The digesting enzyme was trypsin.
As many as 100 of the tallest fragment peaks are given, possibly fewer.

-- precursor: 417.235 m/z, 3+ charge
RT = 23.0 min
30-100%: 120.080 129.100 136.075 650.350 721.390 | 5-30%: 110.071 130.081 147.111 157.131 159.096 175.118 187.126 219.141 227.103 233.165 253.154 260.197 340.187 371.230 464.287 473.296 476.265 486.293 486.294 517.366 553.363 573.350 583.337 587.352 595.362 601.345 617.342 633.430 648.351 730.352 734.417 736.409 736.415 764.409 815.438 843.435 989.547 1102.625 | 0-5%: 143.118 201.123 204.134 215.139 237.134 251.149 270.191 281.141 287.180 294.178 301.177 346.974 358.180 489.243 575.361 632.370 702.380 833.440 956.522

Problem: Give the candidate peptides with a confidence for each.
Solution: {"FLRPSYPELK": "99%"}

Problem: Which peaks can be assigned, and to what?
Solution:
- 147.111: y1
- 260.197: y2
- 486.293: y4
- 833.440: y7
- 989.547: y8
- 1102.625: y9
- 601.345: b5
- 301.177: b5^2
- 764.409: b6
- 371.230: y3-18
- 583.337: b5-18
- 233.165: a2
- 573.350: a5
- 736.415: a6
- 227.103: internal-PE
- 270.191: internal-LR
- 340.187: internal-PEL
- 120.080: imm F
- 136.075: imm Y

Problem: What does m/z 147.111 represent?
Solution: Ion y1 is the peak at m/z 147.111: the last residue (K), charge 1+.

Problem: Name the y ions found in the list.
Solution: y1, y2, y4, y7, y8 and y9.